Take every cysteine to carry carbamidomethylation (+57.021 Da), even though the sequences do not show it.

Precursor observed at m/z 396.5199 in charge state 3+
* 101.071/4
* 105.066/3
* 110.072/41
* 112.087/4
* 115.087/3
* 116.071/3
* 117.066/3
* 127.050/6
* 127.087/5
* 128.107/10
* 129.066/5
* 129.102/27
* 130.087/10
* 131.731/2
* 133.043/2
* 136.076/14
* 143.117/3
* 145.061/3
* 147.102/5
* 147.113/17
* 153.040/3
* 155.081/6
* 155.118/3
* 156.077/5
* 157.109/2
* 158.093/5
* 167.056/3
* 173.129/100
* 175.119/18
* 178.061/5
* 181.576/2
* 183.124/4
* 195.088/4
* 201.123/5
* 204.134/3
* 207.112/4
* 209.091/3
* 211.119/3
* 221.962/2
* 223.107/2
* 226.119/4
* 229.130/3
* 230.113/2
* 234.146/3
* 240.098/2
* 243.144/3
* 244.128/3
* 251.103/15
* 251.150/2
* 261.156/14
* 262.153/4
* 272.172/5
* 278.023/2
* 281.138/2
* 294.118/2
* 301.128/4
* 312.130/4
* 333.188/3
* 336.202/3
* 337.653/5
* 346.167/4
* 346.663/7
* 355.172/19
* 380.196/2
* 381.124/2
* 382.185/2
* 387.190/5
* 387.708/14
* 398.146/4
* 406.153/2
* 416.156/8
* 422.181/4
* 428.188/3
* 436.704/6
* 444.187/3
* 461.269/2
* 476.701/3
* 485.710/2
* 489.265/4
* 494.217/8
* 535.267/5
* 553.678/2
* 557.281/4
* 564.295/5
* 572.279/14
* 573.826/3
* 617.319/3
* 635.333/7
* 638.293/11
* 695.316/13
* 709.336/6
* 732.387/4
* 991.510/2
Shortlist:
1. SIDYHSSHNK, probability 0.99
Calculated mass: 1186.5367 Da
Matched intensity: 51%
Termini: one end was not made by the enzyme
Order not shown by the fragments: S1-I2, S6-H8
Peak identities:
147.113,y1
261.156,y2
572.279,y5
709.336,y6
355.172,y6++
436.704,y7++
494.217,y8++
201.123,b2
129.102,y1-H2O
130.087,y1-NH3
243.144,y2-H2O
244.128,y2-NH3
346.167,y6-H2O++
346.663,y6-NH3++
428.188,y7-NH3++
173.129,a2
294.118,HSS-H2O internal
301.128,YH internal
312.130,HSS internal
416.156,DYH internal
110.072,Imm-H
136.076,Imm-Y

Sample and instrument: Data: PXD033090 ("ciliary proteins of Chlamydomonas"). The sample was taken from Chlamydomonas reinhardtii. Recorded for this sample: strain: 21gr (CC-1690, mt+); genotype: wild type; material: cilia. Proteolysis: trypsin. Run on Q Exactive HF, fragmented with HCD.